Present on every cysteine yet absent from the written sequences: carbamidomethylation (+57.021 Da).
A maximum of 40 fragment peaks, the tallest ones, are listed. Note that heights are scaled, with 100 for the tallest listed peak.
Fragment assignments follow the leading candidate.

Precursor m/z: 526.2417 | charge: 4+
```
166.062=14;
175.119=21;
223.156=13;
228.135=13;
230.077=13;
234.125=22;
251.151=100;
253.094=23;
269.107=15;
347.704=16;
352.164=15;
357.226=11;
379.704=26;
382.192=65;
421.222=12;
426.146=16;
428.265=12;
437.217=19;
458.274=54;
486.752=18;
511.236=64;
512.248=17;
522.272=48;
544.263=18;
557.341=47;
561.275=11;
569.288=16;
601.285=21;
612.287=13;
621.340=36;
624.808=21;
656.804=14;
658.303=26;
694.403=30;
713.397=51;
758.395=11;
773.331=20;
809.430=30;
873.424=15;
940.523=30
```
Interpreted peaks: y1 +R at 175.119 | y3 +VM(+15.99) at 421.222 | y4 +T at 522.272 | y5 +V at 621.340 | y6 +H at 758.395 | y6++ at 379.704 | y7 +D at 873.424 | y7++ at 437.217 | y8++ +V at 486.752 | y9++ +D at 544.263 | y10++ +N at 601.285 | b2 +LH at 251.151 | b3 +M at 382.192 | b4 +E at 511.236 | b5 +F at 658.303 | b6 +D at 773.331 | y3-CH4SO at 357.226 | y4-CH4SO at 458.274 | y5-CH4SO at 557.341 | y6-CH4SO at 694.403 | y6-CH4SO++ at 347.704 | y7-CH4SO at 809.430 | y10-CH4SO++ at 569.288 | y11-NH3++ at 656.804 | a2 at 223.156 | int ND at 230.077 | int DH at 253.094 | int HM at 269.107 | int VDH at 352.164
Candidate sequences: {"LHMEFDQNDVDHVTVM(+15.99)R": "high"}
Modified residues: oxidation on M16
Calculated monoisotopic mass: 2100.9357 Da
Matched intensity: 79%
Precursor neutral mass: 2100.938 Da

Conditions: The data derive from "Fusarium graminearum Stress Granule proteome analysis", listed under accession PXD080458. Taxon: Fusarium graminearum. Recorded for this sample: extract: stress granule-enriched fraction. Proteins were digested with trypsin. MS/MS acquired on Q Exactive.